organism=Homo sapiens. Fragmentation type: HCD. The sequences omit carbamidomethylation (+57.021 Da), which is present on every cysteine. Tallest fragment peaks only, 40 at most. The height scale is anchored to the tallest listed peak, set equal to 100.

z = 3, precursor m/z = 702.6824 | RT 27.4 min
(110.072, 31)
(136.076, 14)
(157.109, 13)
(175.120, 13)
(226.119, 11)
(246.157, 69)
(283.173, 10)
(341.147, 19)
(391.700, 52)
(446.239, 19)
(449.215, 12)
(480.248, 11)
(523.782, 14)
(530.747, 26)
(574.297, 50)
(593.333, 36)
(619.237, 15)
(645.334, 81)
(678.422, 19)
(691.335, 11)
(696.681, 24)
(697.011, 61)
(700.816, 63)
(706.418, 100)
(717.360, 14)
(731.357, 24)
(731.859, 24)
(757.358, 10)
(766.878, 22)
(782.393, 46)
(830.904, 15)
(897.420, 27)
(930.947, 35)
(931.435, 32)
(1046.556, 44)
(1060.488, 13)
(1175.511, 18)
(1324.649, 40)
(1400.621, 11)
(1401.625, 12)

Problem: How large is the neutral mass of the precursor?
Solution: The calculation (m/z − 1.00728) × 3 returns 2105.025 Da.

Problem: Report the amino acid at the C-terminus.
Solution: It is arginine (R).

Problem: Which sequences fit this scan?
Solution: RHWILPQDYDHAQAEAR
Reliability: confident
Also possible: none

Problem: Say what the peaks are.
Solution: 175.120 is y1 +R, 246.157 is y2 +A, 446.239 is y4 +AE, 574.297 is y5 +Q, 645.334 is y6 +A, 782.393 is y7 +H, 391.700 is y7²⁺, 897.420 is y8 +D, 449.215 is y8²⁺, 1060.488 is y9 +Y, 530.747 is y9²⁺, 1175.511 is y10 +D, 1400.621 is y12 +PQ, 700.816 is y12²⁺, 757.358 is y13²⁺ +L, 480.248 is b3 +RHW, 593.333 is b4 +I, 706.418 is b5 +L, 1046.556 is b8 +PQD, 523.782 is b8²⁺, 1324.649 is b10 +YD, 731.357 is b11²⁺ +H, 766.878 is b12²⁺ +A, 830.904 is b13²⁺ +Q, 930.947 is b15²⁺ +AE, 157.109 is y1-H2O, 678.422 is a5, 696.681 is parent-H2O³⁺, 697.011 is parent-NH3³⁺, 226.119 is int PQ, 341.147 is int PQD, 619.237 is int PQDYD, 110.072 is H immonium, 136.076 is Y immonium, 731.859 is b11²⁺ isotope, 1401.625 is y12 isotope

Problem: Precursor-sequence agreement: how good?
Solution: Theory gives m/z 702.6803; the error is then +3.0 ppm.

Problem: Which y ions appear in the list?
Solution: y1, y2, y4, y5, y6, y7, y8, y9, y10, y12 and y13.